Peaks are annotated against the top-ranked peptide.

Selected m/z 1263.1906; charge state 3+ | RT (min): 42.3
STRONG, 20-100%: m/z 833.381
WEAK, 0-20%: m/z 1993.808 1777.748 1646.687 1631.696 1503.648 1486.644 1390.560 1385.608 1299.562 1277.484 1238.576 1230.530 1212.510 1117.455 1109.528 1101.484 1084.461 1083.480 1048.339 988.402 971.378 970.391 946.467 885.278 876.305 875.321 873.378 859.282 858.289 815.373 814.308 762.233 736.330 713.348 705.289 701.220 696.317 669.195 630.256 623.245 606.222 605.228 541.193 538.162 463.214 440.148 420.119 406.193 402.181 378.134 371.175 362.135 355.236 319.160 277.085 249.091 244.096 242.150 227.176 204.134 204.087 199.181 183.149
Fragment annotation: [(204.134, "y2+ +GK"), (319.160, "y3+ +D"), (406.193, "y4+ +S"), (463.214, "y5+ +G"), (623.245, "y6+ +C(cam)"), (736.330, "y7+ +L"), (833.381, "y8+ +P"), (946.467, "y9+ +I"), (1109.528, "y10+ +Y"), (1238.576, "y11+ +E"), (1385.608, "y12+ +M(ox)"), (1486.644, "y13+ +T"), (1646.687, "y14+ +C(cam)"), (1993.808, "y17+ +SEM"), (227.176, "b2+ +IL"), (355.236, "b3+ +Q"), (713.348, "b6+ +DNE"), (873.378, "b7+ +C(cam)"), (988.402, "b8+ +D"), (1101.484, "b9+ +I"), (1230.530, "b10+ +E"), (1390.560, "b11+ +C(cam)"), (1503.648, "b12+ +L"), (1631.696, "b13+ +Q"), (606.222, "y6-NH3+"), (815.373, "y8-H2O+"), (696.317, "b6-NH3+"), (970.391, "b8-H2O+"), (971.378, "b8-NH3+"), (1083.480, "b9-H2O+"), (1084.461, "b9-NH3+"), (1212.510, "b10-H2O+"), (199.181, "a2+"), (242.150, "LQ internal"), (249.091, "TM(ox) internal"), (277.085, "M(ox)E internal"), (371.175, "PLC(cam) internal"), (378.134, "TM(ox)E internal"), (402.181, "C(cam)LQ internal"), (420.119, "C(cam)GSD internal"), (440.148, "M(ox)EY internal"), (538.162, "C(cam)TM(ox)E internal"), (541.193, "TM(ox)EY internal"), (630.256, "PLC(cam)GSD internal")]
Best hit: ILQDNEC(cam)DIEC(cam)LQYSEMC(cam)TM(ox)EYIPLC(cam)GSDGK
Confidence in the match: high, 99%
Modifications: carbamidomethylation on C7, carbamidomethylation on C11, carbamidomethylation on C18, oxidation on M20 and carbamidomethylation on C26; Mass error: -1.0 ppm; Intensity explained: 88%; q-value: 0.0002; Precursor neutral mass: 3786.550 Da; Residues the ladder does not order: D4-E6, S15-M17, G30-K31

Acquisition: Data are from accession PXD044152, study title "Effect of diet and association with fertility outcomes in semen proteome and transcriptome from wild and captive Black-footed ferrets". organism=Mustela nigripes. Protease for the digest: trypsin.